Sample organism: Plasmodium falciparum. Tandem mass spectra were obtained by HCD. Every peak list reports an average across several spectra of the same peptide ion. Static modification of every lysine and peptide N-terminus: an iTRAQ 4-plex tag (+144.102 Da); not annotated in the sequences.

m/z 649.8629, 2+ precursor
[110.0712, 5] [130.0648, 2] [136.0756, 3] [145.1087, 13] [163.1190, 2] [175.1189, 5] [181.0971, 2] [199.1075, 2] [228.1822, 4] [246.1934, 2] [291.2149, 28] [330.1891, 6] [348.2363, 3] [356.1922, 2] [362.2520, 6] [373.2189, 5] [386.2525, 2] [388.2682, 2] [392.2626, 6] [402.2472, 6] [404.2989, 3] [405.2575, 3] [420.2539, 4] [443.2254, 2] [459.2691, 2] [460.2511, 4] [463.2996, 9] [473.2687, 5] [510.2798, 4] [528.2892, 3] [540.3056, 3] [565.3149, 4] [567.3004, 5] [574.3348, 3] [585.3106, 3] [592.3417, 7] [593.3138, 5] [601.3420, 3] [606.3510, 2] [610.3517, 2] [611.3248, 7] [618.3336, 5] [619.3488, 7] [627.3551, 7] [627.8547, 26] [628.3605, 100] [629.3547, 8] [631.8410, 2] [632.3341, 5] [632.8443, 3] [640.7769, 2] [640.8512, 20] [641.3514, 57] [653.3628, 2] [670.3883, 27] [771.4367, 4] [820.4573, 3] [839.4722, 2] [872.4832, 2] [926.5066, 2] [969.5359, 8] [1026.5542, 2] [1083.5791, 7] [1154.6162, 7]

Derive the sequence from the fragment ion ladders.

Since the precursor at m/z 649.8629 has charge 2+, its neutral mass is 1297.711 Da.

y series, C-terminal end first, starting from the mass of water plus a proton (19.018):
y1 175.1189: +156.1011 = R
y3 373.2189: +198.1000 = a gap consistent with P + T
y4 460.2511: +87.0322 = S
y6 670.3883: +210.1372 = a gap consistent with L/I + P
y7 771.4367: +101.0484 = T
y8 872.4832: +101.0465 = T
y9 969.5359: +97.0527 = P
y10 1026.5542: +57.0183 = G
y11 1083.5791: +57.0249 = G
Gap between the last y ion and the whole peptide (MH+): 215.14 = A with the terminal +144.10

The b series is read from the N-terminus and starts from a proton (1.007):
b ion 330.1891: +329.1818 = a gap consistent with A + N, or G + Q, after taking off the terminal +144.10
b ion 528.2892: +198.1001 = a gap consistent with P + T
b ion 839.4722: +311.1830 = a gap, not read here
b ion 926.5066: +87.0344 = S
Beyond the last b ion, up to the whole peptide (MH+, less water): 354.20 = a gap, not read here

That gives AGGPTT(210.1372 Da)S(198.1000 Da)R; these steps do not settle the rest.

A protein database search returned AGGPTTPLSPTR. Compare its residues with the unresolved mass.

The gap of 210.1372 is PL, calculated 210.137.
The gap of 198.1000 is PT, calculated 198.100.
Total: 1297.711 Da calculated, 1297.711 Da from the precursor.

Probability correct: 99%
Peaks accounted for:
175.12,y1
373.22,y3
460.25,y4
670.39,y6
771.44,y7
872.48,y8
969.54,y9
1026.55,y10
1083.58,y11
330.19,b3
528.29,b5
839.47,b8
926.51,b9
356.19,y3-NH3
443.23,y4-NH3
653.36,y6-NH3
510.28,b5-H2O
611.32,b6-H2O
640.85,prec-H2O++
641.35,prec-NH3++
145.11,intact tag